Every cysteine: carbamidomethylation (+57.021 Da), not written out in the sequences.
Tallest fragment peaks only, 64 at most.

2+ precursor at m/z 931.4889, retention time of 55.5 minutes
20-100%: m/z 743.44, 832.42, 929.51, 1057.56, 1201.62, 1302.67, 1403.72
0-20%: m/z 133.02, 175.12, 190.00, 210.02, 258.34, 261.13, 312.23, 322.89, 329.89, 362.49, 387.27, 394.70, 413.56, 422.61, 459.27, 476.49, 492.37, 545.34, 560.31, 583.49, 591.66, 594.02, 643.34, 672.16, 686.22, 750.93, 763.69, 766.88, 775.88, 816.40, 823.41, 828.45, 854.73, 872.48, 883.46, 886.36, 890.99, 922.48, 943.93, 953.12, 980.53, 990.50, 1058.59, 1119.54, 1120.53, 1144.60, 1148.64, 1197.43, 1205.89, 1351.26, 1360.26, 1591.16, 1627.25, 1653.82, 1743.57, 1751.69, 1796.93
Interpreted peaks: 175.12 y1+, 387.27 y3+, 545.34 y5+, 743.44 y7+, 872.48 y8+, 929.51 y9+, 1057.56 y10+, 1144.60 y11+, 1201.62 y12+, 1302.67 y13+, 1403.72 y14+, 775.88 y15++, 832.42 y16++, 312.23 b3+, 459.27 b4+, 560.31 b5+, 990.50 b10+, 1119.54 b11+, 766.88 y15-H2O++, 823.41 y16-H2O++, 643.34 b6-H2O+, 922.48 p-H2O++, 261.13 int(LM[+15.9949])
Peptide candidates:
  VVLM[+15.9949]TTGSQGEPTSALVR (99%)
Calculated monoisotopic mass: 1860.9615 Da | Protein match: Ribonuclease J (rnj, A0A916NUC2) | Location: 291-308 | Organism: Dehalococcoides mccartyi | Neutral mass: 1860.963 Da | Order not fixed by the main ion series: P12-T13, S14-A15, L16-V17

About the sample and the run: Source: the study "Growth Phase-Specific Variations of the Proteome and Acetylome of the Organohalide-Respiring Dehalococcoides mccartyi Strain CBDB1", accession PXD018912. The sample was taken from Dehalococcoides mccartyi CBDB1. Recorded for this sample: strain: CBDB1; material: cells; medium: carbonate-buffered synthetic medium with acetate, hydrogen and 1,2,3-trichlorobenzene. The digestion used trypsin.